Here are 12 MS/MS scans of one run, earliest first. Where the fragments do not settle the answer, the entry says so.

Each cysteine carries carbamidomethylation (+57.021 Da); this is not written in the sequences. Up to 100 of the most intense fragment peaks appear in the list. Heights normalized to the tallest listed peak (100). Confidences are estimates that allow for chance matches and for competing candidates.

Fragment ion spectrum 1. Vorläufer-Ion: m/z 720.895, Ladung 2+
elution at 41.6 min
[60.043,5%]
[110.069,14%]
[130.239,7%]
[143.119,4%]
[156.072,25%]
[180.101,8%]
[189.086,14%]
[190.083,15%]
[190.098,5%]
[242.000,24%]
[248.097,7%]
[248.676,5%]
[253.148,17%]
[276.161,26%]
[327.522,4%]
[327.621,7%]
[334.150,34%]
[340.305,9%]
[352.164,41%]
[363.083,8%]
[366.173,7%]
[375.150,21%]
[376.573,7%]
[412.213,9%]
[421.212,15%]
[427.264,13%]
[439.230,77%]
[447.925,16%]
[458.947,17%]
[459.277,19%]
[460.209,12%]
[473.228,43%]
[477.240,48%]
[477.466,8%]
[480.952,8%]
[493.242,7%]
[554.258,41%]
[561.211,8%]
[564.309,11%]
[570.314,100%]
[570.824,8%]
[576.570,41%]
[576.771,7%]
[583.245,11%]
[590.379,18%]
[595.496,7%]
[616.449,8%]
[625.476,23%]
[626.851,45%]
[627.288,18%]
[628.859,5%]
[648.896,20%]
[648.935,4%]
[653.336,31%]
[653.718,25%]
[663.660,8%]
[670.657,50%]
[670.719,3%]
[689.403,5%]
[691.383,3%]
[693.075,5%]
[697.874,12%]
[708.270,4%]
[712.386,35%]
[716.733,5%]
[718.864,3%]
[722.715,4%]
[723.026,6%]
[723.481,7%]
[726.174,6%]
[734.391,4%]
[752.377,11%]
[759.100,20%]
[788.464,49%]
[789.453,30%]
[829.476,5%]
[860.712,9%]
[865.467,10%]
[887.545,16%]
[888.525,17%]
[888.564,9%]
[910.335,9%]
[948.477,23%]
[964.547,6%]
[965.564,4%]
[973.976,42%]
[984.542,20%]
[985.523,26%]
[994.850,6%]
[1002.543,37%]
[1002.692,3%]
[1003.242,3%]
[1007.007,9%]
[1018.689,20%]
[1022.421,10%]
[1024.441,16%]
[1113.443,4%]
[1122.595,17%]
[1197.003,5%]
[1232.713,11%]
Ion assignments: none made
Possible peptides: not identified
Measured neutral mass: 1439.775 Da

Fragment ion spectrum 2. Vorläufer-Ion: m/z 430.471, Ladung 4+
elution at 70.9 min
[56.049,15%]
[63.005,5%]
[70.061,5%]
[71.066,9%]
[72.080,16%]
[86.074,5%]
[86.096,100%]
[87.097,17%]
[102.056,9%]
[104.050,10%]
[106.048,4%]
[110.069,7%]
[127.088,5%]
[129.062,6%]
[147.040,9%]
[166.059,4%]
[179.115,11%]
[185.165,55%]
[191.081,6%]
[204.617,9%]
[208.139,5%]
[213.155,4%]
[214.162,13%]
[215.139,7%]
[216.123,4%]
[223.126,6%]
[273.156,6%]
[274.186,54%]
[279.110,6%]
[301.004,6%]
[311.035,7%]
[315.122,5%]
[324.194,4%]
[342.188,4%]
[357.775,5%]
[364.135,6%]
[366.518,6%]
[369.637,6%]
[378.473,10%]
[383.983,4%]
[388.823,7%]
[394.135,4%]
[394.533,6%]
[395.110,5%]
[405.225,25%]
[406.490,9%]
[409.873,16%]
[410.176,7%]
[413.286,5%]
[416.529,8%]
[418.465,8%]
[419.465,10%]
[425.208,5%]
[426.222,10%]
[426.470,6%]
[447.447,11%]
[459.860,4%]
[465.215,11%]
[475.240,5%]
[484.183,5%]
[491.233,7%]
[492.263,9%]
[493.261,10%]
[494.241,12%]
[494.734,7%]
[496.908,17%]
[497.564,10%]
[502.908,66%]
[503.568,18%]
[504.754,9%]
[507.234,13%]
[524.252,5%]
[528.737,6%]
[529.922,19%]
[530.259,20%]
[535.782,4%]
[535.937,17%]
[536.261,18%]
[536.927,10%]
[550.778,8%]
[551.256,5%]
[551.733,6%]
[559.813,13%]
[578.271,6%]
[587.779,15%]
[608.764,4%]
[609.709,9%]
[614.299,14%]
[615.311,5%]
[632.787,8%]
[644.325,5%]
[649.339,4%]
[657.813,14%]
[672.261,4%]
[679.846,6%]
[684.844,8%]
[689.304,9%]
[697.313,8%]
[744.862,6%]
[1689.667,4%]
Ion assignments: 72.080 (imm(V)), 86.096 (imm(L/I)), 87.097 (imm(L/I) iso1), 102.056 (imm(E)), 104.050 (imm(M)), 110.069 (imm(H)), 185.165 (a2), 274.186 (y2), 405.225 (y3), 465.215 (y12³⁺), 475.240 (y4-NH3), 492.263 (y4), 502.908 (y13³⁺), 535.937 (y14³⁺), 614.299 (b11²⁺), 632.787 (y11²⁺), 657.813 (b12²⁺), 697.313 (y12²⁺), 744.862 (y13-H2O²⁺)
Possible peptides:
1. LVLEVAQHLGESMVR, carrying a calcium ion in place of two protons (+37.947 Da) at an undetermined site, 90%
Protein match: ATP synthase subunit beta (L484_025862, W9R2H6); Measured neutral mass: 1717.855 Da

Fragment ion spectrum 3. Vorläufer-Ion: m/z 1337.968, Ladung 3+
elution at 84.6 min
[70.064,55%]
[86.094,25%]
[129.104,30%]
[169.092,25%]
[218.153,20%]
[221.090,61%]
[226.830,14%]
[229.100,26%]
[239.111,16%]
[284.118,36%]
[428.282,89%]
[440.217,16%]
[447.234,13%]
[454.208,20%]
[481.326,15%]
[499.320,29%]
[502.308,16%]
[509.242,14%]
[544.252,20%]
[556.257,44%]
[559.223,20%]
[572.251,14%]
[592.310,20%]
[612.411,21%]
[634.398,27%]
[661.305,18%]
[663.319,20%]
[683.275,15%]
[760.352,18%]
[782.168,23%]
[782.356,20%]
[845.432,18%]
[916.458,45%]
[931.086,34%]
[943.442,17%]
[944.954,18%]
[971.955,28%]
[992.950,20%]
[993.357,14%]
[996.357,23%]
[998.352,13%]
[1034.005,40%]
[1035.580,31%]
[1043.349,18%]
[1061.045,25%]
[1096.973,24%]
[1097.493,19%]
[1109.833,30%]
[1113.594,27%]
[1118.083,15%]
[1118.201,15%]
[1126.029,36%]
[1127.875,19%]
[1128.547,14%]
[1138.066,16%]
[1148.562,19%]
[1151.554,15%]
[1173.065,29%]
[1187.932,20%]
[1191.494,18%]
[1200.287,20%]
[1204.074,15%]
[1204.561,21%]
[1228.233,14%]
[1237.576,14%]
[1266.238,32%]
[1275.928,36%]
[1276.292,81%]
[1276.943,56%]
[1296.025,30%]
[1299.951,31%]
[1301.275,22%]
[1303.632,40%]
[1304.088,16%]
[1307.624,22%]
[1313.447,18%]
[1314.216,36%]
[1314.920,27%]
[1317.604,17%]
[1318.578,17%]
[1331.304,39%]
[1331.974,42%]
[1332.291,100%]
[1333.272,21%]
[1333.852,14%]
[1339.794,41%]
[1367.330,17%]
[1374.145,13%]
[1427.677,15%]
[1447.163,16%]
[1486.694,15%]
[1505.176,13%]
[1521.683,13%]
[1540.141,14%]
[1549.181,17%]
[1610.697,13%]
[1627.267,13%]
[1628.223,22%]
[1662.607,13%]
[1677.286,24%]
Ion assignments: 70.064 (imm(P)), 86.094 (imm(L/I)), 129.104 (y1-H2O), 218.153 (y2), 428.282 (y4), 499.320 (y5), 612.411 (y6), 661.305 (b6), 916.458 (b9), 971.955 (b17²⁺), 1148.562 (y21²⁺), 1204.074 (y22-NH3²⁺), 1237.576 (b22-H2O²⁺), 1303.632 (b23²⁺), 1317.604 (y12-H2O), 1331.974 (parent-H2O³⁺), 1332.291 (parent-NH3³⁺), 1374.145 (b25-NH3²⁺)
Possible peptides:
1. DAPMFVVGVNEHEYKPELDIVSNASCTTNCLAPLAK with a sodium ion in place of a proton (+21.982 Da); the site is not settled, 40%
Measured neutral mass: 4010.882 Da

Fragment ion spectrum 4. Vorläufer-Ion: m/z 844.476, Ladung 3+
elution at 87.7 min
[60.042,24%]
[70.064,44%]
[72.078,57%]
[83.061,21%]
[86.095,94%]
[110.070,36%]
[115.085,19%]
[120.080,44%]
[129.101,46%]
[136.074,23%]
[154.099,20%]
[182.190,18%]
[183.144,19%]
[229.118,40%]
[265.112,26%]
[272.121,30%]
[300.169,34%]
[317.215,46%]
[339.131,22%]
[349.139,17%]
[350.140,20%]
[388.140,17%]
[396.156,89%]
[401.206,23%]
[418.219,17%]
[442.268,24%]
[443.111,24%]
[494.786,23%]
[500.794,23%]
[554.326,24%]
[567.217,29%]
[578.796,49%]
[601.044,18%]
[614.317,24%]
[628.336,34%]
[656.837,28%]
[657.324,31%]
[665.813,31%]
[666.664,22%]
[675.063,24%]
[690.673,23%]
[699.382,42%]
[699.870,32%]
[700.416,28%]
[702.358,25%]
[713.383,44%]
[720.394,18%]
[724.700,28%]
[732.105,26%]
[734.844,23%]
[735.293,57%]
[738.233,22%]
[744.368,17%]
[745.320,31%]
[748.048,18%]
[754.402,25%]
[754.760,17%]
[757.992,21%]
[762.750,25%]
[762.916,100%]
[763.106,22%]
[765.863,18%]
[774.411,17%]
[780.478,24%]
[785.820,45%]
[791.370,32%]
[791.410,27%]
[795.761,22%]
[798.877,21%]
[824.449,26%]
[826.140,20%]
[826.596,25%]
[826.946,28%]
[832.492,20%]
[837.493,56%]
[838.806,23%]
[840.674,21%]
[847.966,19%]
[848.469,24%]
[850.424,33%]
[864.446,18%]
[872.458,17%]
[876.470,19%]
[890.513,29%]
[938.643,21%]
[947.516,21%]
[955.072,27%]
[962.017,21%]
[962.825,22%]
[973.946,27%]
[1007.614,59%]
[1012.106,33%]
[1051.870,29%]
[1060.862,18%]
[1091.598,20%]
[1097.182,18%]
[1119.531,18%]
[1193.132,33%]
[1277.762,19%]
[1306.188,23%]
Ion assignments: 70.064 (imm(P)), 72.078 (imm(V)), 86.095 (imm(L/I)), 110.070 (imm(H)), 120.080 (imm(F)), 129.101 (y1-H2O), 136.074 (imm(Y)), 317.215 (y3), 339.131 (b2), 396.156 (b3), 578.796 (b10²⁺), 628.336 (b11²⁺), 656.837 (b12²⁺), 713.383 (b13²⁺), 754.402 (b14-NH3²⁺), 762.916 (b14²⁺), 780.478 (y8), 791.410 (b15²⁺), 837.493 (y9), 838.806 (parent-NH3³⁺), 847.966 (b16²⁺), 848.469 (b16²⁺ iso1), 876.470 (b17²⁺), 1007.614 (y11), 1012.106 (y21²⁺)
Possible peptides:
1. [Formyl]-YFGLDKPGLHVGIVGLGGLGHVAVK, 75%
Measured neutral mass: 2530.406 Da

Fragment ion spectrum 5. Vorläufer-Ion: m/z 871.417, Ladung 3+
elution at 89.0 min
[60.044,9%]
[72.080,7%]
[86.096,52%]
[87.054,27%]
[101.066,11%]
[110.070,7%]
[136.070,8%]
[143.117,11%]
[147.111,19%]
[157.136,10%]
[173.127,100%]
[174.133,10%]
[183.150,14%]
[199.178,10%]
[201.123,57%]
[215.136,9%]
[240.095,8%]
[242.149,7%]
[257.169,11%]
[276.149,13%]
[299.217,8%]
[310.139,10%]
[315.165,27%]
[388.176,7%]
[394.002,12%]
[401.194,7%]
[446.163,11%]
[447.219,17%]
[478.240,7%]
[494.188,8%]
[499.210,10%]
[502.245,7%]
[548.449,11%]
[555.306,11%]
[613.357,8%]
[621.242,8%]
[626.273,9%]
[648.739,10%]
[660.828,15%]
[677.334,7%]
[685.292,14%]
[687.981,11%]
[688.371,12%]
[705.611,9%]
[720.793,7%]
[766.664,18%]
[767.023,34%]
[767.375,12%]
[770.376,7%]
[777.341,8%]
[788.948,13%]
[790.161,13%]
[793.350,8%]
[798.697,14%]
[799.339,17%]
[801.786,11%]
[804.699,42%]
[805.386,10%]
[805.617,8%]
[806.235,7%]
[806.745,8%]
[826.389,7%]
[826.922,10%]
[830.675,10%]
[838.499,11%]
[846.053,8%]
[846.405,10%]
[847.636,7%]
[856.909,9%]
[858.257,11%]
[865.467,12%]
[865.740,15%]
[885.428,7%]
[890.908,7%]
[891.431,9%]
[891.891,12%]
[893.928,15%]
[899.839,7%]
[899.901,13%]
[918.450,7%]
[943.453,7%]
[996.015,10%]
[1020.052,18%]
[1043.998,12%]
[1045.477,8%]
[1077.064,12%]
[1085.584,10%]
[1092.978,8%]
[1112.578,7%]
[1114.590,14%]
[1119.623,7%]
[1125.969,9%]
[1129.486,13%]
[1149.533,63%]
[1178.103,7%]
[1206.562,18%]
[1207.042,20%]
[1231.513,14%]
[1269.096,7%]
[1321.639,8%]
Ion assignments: none made
Possible peptides: no peptide assigned
Measured neutral mass: 2611.229 Da

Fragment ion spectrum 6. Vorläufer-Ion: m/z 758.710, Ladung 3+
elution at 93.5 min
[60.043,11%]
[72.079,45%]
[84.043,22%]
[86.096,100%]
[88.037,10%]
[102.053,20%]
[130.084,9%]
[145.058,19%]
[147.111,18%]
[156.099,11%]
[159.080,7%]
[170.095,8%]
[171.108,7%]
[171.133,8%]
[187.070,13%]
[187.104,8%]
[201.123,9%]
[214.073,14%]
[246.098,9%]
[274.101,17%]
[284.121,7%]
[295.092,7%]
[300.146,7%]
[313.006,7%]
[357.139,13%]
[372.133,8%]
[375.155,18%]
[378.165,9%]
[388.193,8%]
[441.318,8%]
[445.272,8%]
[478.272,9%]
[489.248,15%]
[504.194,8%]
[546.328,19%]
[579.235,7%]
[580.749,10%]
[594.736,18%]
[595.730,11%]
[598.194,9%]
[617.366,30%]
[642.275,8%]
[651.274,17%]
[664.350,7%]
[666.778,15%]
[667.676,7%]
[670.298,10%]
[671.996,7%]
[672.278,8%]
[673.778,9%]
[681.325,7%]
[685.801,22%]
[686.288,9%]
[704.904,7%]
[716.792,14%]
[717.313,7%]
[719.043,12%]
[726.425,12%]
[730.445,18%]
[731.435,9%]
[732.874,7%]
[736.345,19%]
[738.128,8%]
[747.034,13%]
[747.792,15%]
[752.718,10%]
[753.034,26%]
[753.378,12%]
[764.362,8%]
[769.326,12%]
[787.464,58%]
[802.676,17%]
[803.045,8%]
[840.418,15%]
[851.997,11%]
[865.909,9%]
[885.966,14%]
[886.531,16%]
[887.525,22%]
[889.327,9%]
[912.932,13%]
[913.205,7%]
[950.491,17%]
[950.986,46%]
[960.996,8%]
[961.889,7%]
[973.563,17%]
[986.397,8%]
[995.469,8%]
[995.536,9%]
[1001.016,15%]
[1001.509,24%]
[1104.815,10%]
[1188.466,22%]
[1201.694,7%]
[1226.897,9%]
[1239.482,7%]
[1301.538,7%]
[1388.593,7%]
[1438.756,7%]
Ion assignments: 60.043 (imm(S)), 72.079 (imm(V)), 84.043 (imm(E-H2O)), 86.096 (imm(L/I)), 130.084 (y1-NH3), 147.111 (y1), 274.101 (b3), 357.139 (b4-H2O), 375.155 (b4), 445.272 (y4), 504.194 (b5), 546.328 (y5), 617.366 (y6), 667.676 (y19³⁺), 730.445 (y7), 752.718 (parent-H2O³⁺), 753.034 (parent-NH3³⁺), 787.464 (y8), 885.966 (y17²⁺), 886.531 (y9), 889.327 (b8), 950.491 (y18²⁺), 973.563 (y10), 1001.016 (y19²⁺), 1001.509 (y19²⁺ iso1), 1188.466 (b11), 1201.694 (y12), 1301.538 (b12), 1388.593 (b13)
Possible peptides:
1. SGETEDTFIADLSVGLATGQIK + a sodium ion in place of a proton (+21.982 Da) (site open), 90%
Measured neutral mass: 2273.108 Da

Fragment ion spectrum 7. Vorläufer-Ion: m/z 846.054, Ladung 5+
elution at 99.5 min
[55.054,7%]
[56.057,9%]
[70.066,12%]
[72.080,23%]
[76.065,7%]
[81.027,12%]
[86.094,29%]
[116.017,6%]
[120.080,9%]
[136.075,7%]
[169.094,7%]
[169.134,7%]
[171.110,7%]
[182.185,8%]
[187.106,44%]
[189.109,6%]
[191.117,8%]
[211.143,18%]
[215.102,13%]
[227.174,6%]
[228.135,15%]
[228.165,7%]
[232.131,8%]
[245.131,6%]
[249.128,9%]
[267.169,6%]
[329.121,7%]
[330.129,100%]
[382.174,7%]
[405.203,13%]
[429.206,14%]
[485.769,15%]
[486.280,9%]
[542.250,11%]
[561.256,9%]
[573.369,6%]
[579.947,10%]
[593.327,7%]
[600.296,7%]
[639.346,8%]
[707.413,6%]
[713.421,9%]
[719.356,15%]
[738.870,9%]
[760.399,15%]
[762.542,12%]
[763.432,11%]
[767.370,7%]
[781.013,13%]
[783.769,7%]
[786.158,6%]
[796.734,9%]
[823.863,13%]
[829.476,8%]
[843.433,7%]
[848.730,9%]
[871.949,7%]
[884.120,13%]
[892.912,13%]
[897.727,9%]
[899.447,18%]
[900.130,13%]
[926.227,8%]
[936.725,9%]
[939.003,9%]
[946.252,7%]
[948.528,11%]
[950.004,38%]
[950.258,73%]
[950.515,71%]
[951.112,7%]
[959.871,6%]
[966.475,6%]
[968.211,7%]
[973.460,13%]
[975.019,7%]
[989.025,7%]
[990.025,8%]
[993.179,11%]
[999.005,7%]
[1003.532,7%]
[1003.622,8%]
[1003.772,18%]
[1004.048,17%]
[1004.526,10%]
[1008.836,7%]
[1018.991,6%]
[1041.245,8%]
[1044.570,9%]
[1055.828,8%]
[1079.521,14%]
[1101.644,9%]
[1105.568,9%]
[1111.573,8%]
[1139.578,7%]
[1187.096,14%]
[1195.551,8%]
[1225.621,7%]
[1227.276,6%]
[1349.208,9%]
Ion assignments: none made
Possible peptides: unidentified
Measured neutral mass: 4225.234 Da

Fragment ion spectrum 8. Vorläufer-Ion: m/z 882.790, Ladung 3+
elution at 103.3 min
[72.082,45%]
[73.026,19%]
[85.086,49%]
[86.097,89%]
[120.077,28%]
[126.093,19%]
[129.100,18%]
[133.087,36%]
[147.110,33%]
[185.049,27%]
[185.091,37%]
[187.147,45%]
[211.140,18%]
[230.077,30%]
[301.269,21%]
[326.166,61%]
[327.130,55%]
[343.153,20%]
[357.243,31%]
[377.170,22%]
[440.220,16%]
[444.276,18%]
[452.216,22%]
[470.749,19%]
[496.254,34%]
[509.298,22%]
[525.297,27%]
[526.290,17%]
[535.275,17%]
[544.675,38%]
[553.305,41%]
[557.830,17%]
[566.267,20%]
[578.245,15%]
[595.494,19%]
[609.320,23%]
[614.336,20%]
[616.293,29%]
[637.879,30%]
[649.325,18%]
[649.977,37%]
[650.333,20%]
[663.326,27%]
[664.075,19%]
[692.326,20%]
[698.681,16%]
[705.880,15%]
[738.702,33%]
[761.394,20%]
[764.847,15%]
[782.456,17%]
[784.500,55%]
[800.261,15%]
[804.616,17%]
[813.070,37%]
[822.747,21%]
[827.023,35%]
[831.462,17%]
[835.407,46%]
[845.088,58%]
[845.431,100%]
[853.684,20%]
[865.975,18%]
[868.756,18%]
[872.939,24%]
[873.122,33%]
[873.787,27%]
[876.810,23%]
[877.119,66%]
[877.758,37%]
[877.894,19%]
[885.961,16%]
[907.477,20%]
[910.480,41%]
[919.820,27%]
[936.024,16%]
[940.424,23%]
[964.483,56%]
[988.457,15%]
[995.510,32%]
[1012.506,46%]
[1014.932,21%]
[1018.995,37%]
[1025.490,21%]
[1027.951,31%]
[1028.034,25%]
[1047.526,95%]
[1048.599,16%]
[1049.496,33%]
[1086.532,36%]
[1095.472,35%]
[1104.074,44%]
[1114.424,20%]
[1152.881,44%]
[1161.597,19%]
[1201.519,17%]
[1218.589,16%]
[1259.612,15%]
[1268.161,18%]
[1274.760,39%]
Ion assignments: none made
Possible peptides: none found
Measured neutral mass: 2645.348 Da

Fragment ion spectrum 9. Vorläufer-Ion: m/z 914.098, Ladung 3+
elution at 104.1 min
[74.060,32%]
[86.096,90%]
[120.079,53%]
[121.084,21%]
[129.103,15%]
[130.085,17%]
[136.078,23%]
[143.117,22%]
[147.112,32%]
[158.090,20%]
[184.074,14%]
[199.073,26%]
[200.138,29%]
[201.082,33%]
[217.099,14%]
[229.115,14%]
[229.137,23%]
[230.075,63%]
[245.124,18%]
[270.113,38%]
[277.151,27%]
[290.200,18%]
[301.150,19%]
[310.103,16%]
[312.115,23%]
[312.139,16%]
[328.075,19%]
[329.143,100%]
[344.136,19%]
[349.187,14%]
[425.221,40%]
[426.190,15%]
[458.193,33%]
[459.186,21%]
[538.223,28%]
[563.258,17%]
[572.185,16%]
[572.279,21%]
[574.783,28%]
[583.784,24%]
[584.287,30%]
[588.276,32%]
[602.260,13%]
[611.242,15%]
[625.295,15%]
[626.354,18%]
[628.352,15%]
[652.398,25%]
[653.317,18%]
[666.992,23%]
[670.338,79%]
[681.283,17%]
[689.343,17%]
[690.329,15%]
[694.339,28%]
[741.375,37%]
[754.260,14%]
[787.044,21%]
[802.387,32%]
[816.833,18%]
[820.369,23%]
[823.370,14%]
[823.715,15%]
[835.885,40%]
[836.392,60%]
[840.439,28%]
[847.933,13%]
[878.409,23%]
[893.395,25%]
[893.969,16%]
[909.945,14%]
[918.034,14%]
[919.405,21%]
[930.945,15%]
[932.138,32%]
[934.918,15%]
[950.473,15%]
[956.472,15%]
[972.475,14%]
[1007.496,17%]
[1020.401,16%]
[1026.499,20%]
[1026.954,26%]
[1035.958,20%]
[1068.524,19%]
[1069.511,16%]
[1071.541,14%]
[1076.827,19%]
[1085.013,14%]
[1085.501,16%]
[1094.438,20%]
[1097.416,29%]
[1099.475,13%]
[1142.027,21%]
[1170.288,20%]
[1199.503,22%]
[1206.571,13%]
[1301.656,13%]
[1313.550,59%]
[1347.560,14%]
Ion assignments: none made
Possible peptides: no peptide assigned
Measured neutral mass: 2739.272 Da

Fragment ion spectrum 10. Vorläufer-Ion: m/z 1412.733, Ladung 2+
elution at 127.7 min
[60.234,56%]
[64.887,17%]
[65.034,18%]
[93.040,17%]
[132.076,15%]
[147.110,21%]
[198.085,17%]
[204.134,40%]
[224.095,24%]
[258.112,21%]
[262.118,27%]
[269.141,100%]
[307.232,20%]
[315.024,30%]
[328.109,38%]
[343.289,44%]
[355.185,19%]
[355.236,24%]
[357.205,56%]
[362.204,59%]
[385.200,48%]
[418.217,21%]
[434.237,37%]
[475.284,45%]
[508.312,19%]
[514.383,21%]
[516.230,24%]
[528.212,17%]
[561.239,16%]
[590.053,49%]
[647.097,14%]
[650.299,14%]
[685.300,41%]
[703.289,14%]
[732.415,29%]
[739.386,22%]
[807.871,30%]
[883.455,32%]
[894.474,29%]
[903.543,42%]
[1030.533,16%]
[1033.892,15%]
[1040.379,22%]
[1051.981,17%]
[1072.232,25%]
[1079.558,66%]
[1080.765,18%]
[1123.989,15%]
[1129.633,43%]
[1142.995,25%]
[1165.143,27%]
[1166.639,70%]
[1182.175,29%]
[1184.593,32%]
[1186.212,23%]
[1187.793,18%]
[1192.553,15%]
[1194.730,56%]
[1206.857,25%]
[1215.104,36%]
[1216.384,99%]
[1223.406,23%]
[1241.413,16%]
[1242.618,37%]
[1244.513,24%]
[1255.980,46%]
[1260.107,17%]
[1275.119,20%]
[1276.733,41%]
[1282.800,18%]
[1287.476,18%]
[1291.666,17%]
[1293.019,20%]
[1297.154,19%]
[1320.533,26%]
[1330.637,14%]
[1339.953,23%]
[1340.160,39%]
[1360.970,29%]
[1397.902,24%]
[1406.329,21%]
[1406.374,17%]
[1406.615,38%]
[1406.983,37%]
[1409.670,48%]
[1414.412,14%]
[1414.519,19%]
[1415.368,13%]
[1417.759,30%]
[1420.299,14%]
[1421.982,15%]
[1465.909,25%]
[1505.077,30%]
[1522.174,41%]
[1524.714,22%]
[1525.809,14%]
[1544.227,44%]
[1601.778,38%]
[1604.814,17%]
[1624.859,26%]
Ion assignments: 147.110 (y1), 204.134 (y2), 362.204 (y4), 475.284 (y5), 732.415 (y7), 1079.558 (y10), 1242.618 (y11), 1525.809 (y14), 1624.859 (y15)
Possible peptides:
1. AIAELVSDWTNVVLAYEPVWAIGTGK and a sodium ion in place of a proton (+21.982 Da), position not fixed by the fragments, 40%
Measured neutral mass: 2823.451 Da

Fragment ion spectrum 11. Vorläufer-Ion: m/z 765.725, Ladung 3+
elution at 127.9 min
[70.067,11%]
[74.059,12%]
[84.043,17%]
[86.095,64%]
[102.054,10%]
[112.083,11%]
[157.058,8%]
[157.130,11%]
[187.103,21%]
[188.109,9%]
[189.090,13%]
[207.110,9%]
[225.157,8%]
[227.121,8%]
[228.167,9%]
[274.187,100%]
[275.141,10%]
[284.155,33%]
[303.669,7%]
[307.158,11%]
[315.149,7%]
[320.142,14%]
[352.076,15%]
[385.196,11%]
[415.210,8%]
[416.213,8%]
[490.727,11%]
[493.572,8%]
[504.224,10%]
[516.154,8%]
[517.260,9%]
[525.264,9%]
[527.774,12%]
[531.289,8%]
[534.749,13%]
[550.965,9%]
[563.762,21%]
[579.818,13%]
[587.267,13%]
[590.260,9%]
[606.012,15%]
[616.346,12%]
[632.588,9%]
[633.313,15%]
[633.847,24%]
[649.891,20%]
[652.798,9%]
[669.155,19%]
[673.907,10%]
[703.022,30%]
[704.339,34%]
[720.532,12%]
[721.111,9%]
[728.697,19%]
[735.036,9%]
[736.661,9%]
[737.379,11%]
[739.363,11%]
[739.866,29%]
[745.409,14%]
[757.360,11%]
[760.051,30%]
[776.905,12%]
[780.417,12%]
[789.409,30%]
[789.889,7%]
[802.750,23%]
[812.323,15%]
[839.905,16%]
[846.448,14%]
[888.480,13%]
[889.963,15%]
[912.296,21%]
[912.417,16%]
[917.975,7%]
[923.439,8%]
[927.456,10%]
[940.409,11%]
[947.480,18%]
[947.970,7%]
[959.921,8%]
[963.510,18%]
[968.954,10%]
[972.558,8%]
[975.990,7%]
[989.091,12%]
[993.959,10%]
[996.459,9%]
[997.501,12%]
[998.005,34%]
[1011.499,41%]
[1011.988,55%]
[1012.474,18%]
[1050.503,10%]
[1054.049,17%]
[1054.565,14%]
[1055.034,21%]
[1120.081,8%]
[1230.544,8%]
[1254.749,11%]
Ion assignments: none made
Possible peptides: not identified
Measured neutral mass: 2294.153 Da

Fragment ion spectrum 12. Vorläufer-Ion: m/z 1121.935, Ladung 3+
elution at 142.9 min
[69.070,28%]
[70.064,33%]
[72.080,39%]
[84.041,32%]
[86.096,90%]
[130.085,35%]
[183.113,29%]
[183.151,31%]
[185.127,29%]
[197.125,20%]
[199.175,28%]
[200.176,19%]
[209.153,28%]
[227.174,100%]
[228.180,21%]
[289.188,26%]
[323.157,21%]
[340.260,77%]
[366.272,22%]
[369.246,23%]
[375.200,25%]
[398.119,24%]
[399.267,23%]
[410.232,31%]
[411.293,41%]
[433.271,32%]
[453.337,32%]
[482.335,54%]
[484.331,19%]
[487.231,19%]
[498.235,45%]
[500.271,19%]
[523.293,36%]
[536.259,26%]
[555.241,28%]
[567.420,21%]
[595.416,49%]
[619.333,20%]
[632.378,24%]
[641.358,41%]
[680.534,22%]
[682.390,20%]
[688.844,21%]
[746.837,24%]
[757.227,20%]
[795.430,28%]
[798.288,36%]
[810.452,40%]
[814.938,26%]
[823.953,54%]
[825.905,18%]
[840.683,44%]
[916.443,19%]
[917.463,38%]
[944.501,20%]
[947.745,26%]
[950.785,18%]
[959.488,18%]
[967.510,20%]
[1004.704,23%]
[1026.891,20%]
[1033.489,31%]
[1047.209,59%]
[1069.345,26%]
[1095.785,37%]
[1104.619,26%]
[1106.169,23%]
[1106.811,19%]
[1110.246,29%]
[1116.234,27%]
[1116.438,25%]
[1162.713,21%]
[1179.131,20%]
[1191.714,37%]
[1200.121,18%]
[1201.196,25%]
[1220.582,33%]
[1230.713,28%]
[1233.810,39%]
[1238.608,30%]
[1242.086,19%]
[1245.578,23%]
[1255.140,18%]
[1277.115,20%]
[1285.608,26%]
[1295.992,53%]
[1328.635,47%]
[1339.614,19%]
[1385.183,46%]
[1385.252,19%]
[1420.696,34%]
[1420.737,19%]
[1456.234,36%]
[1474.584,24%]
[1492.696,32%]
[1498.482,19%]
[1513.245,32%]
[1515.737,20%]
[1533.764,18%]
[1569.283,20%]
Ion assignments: 72.080 (imm(V)), 86.096 (imm(L/I)), 130.085 (y1-NH3), 227.174 (b2), 340.260 (b3), 369.246 (int LLAA), 411.293 (int LLLA), 453.337 (b4), 523.293 (y9²⁺), 567.420 (a6), 595.416 (b6), 632.378 (y6), 688.844 (y12²⁺), 795.430 (y7), 916.443 (y16²⁺), 1116.234 (parent-NH3³⁺), 1220.582 (y22²⁺), 1328.635 (y24²⁺), 1385.183 (y25²⁺), 1420.696 (y26²⁺), 1456.234 (y27²⁺), 1569.283 (y29²⁺)
Possible peptides:
1. ILLLAALSEGTTVLDNLLDSEDIHYMLGALK + a sodium ion in place of a proton (+21.982 Da) (site open), 40%
Measured neutral mass: 3362.783 Da

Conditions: Species of origin: Morus alba. Recorded for this sample: material: suspension culture cells; extract: total protein, phenol extraction, tryptic digest; time: 72 h. Digestion of the proteins employed trypsin. The measurements used 6550 iFunnel Q-TOF LC/MS as the mass spectrometer and CID for fragmentation.